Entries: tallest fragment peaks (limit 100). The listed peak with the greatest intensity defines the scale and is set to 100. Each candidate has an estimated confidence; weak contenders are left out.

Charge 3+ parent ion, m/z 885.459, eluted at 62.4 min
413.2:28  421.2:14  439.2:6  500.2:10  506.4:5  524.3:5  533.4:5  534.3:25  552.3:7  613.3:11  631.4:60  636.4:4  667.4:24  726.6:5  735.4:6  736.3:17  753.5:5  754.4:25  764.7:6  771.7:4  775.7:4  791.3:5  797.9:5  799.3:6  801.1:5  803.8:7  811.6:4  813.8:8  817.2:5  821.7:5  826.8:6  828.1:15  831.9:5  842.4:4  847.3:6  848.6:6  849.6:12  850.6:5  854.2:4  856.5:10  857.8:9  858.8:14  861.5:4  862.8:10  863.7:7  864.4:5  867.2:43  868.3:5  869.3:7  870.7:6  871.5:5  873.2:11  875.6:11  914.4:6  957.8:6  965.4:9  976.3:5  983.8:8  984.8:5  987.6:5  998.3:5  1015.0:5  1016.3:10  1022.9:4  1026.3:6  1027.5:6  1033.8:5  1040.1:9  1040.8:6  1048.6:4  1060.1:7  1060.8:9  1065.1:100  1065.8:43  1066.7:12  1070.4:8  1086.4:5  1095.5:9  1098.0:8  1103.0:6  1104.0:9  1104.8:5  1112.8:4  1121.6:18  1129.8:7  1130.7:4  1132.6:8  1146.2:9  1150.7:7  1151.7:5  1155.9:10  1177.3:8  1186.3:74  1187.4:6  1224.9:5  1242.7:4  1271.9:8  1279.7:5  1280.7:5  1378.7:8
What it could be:
1. [Carbamidomethyl]-LIEIPGFSC[Carbamidomethyl]VKPEGAFYLFPNAK	fair
Measured neutral mass: 2653.355 Da
Ions assigned: {"413.2": "b3", "500.2": "y8++", "983.8": "b17++", "1040.1": "b18++", "1065.1": "y19++", "1121.6": "y20++", "1177.3": "y21-H2O++", "1186.3": "y21++", "1242.7": "y22++"}

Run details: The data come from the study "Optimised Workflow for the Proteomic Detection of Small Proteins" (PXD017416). The sample was sourced from Bacillus subtilis subsp. subtilis str. 168. Experimental condition: strain: 168 trp+; material: cells (intracellular proteins); extract: Lys-C digest; method: LTQ Orbitrap Elite, CID. Precursor fragmentation: CID. MS2 resolution: low (0.5 m/z tolerance).